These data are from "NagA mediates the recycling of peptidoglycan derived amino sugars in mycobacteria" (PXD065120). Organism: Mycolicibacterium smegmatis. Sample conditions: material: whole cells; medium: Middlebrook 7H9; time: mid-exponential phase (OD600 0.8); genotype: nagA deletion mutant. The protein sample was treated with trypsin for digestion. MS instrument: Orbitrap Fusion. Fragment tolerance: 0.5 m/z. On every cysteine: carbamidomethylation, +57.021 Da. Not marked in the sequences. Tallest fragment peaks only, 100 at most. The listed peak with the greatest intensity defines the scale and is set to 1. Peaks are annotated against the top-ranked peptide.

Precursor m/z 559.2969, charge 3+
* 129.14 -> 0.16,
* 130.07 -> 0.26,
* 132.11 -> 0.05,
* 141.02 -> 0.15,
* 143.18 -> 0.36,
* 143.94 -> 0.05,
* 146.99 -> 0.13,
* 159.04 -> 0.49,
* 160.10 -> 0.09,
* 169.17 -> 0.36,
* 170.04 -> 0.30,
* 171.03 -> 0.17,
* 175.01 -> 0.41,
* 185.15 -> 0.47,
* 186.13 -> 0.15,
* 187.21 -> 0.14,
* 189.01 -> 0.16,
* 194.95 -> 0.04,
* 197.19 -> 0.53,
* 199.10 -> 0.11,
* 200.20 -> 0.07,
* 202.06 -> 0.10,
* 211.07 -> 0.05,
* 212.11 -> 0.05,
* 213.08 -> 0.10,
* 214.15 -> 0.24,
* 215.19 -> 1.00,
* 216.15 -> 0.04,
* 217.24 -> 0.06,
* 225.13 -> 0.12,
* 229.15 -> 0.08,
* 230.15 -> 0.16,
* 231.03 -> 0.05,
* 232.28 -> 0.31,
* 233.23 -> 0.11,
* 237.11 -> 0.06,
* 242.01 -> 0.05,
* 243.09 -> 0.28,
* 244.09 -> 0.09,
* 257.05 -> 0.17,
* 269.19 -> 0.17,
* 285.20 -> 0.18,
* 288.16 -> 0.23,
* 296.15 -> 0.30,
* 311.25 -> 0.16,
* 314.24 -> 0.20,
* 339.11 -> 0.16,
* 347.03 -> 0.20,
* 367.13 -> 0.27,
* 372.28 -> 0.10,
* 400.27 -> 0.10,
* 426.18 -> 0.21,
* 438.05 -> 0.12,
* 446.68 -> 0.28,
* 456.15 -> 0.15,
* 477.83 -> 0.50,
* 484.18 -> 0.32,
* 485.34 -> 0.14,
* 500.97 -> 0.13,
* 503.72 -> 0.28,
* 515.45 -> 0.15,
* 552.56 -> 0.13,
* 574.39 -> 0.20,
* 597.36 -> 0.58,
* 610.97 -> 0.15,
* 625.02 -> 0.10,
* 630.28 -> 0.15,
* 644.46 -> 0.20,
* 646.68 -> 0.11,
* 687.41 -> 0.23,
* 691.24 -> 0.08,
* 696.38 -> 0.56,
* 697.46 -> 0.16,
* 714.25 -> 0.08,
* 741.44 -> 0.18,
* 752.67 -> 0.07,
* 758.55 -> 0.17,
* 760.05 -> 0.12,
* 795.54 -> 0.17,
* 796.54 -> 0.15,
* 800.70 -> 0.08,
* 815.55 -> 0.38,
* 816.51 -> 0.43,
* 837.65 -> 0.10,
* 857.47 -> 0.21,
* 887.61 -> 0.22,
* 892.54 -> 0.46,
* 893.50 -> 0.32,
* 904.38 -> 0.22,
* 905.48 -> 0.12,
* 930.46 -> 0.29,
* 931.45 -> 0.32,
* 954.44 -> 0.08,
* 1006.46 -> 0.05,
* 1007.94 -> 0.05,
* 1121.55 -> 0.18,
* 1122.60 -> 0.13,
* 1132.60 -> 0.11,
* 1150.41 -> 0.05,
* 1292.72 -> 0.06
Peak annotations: 215.19 [a(2)], 597.36 [y(5)], 696.38 [y(6)], 892.54 [y(8)], 175.01 [y(1)], 484.18 [y(4)], 893.50 [y(8) M+1], 232.28 [y(2)], 296.15 [b(3)-18], 446.68 [y(8)^2], 243.09 [b(2)], 503.72 [y(9)^2], 214.15 [y(2)-18], 314.24 [b(3)], 347.03 [y(3)], 1121.55 [y(10)], 795.54 [y(7)], 697.46 [y(6) M+1], 456.15 [b(5)], 610.97 [y(11)^2], 485.34 [y(4) M+1], 1122.60 [y(10) M+1], 225.13 [b(2)-18], 646.68 [y(12)^2], 1006.46 [y(9)]
Assignment: ELAAAVDNPVVLHDGR - 99%
PTMs: none; Theoretical neutral mass: 1674.8689 Da; Precursor mass error: -0.0 ppm; Organism: Mycolicibacterium smegmatis; Neutral mass: 1674.869 Da; Order taken from the database: E1-L2